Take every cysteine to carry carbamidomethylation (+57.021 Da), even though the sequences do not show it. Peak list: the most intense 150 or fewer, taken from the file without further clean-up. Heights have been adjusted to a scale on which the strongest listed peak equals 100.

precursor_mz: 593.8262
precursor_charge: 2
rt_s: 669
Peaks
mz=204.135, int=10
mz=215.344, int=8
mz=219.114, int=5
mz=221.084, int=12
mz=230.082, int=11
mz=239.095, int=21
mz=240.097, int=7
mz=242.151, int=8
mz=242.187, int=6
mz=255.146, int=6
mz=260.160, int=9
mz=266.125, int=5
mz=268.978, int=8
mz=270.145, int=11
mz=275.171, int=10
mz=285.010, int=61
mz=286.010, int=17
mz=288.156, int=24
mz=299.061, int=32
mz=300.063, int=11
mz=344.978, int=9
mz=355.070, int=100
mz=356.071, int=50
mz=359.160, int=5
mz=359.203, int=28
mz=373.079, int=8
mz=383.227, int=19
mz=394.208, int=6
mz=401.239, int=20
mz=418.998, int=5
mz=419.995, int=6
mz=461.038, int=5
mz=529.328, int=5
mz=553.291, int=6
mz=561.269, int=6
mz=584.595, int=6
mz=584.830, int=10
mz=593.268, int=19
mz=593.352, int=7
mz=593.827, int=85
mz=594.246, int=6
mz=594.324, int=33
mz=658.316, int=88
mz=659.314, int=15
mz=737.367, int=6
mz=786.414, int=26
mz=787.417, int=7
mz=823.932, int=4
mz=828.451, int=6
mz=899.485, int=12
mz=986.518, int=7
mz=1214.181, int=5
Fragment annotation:
y3	359.203
y5	561.269
y6	658.316
y7	786.414
y8	899.485
y9	986.518
b2	288.156
b3	401.239
b4	529.328
b7	828.451
y2-17	255.146
b2-18	270.145
b3-18	383.227
a2	260.160
precursor-18^2+	584.830
precursor^2+	593.827
int. IK	242.187
precursor^2+ 13C	594.324
y6 13C	659.314
y7 13C	787.417
Top candidate: K(+72.02)SIKPSDSPR - 90%
Precursor error: +2.1 ppm
Intensity explained: 47%
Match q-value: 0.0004
Organism: Homo sapiens
Precursor neutral mass: 1185.638 Da

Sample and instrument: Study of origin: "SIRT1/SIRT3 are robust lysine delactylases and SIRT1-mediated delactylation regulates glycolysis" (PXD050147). Derived from Homo sapiens. Conditions of this sample: strain: HepG2; material: cells; health: hepatoblastoma; genotype: SIRT1 knockout; extract: lysine lactylation peptide enrichment (pan anti-Kla). Digestion of the proteins employed trypsin. Fragmentation was carried out by HCD, with Q Exactive HF as the instrument.